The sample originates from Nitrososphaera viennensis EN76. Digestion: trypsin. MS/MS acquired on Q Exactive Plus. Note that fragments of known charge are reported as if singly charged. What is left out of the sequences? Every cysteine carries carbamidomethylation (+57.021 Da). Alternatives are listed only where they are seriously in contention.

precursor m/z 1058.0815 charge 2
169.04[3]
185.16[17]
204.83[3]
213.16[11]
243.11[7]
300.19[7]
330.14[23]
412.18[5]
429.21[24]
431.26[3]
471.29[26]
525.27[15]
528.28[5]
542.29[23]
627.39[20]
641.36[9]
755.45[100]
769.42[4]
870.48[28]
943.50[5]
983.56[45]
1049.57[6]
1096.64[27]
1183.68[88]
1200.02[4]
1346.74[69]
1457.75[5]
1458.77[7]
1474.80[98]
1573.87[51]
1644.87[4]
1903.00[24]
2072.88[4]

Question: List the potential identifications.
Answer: IVSNQVQYSIIDQRPQVK [99%]

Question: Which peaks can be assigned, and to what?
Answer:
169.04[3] ?
185.16[17] a2
204.83[3] ?
213.16[11] b2
243.11[7] internal NQ
300.19[7] b3
330.14[23] internal SNQ
412.18[5] ?
429.21[24] internal VSNQ
431.26[3] ?
471.29[26] y4
525.27[15] b5-NH3
528.28[5] ?
542.29[23] b5
627.39[20] y5
641.36[9] b6
755.45[100] y6
769.42[4] b7
870.48[28] y7
943.50[5] y16-NH3 2+
983.56[45] y8
1049.57[6] precursor-NH3 2+
1096.64[27] y9
1183.68[88] y10
1200.02[4] ?
1346.74[69] y11
1457.75[5] ?
1458.77[7] ?
1474.80[98] y12
1573.87[51] y13
1644.87[4] b14
1903.00[24] y16
2072.88[4] ?

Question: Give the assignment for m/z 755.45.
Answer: m/z 755.45, ion y6, the last 6 residues (QRPQVK), charge 1+.

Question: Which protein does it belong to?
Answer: Oxidoreductase, aldo/keto reductase family (NVIE_028260, A0A060HPN4), residues 168 to 185.

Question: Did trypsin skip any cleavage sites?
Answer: No, none.